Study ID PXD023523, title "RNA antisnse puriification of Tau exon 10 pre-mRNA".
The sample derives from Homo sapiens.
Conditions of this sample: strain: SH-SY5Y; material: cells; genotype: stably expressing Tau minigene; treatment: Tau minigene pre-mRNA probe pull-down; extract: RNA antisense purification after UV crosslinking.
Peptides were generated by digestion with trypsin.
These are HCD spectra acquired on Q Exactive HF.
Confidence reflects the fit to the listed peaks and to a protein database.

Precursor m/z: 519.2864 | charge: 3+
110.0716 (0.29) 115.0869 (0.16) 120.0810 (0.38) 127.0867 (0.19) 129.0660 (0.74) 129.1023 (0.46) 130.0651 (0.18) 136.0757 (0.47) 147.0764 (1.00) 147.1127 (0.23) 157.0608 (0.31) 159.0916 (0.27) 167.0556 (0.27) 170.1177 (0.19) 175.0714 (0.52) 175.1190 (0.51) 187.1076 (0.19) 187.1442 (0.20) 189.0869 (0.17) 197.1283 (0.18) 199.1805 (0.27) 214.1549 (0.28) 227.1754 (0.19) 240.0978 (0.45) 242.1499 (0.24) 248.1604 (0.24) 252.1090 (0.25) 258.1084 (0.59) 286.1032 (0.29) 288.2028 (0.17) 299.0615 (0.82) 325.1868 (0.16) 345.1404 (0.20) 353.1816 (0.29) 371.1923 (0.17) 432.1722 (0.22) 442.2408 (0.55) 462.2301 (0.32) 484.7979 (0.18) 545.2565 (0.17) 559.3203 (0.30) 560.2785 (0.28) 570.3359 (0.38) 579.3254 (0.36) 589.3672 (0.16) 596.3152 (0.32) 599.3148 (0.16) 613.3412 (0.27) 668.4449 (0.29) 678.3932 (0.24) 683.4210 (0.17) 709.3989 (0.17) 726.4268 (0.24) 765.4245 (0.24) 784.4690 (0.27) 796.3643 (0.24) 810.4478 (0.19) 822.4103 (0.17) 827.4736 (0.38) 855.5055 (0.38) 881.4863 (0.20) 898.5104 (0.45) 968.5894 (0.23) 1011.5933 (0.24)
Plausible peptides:
1) SSEQILATLK(carb)GHTK 0.85
Precursor error: +0.5 ppm | Share of listed intensity explained: 38% | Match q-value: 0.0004 | Organism: Homo sapiens | Stretches of unproven order: E3-Q4, G11-H12
Fragment assignments:
mz,ion
147.11,y1+
248.16,y2+
442.24,y4+
613.34,y5+
726.43,y6+
827.47,y7+
898.51,y8+
1011.59,y9+
175.07,b2+
432.17,b4+
545.26,b5+
129.10,y1-H2O+
596.32,y5-NH3+
709.40,y6-NH3+
810.45,y7-NH3+
881.49,y8-NH3+
157.06,b2-H2O+
286.10,b3-H2O+
147.08,a2+
345.14,SEQ internal
353.18,EQI-H2O internal
371.19,EQI internal
110.07,immonium H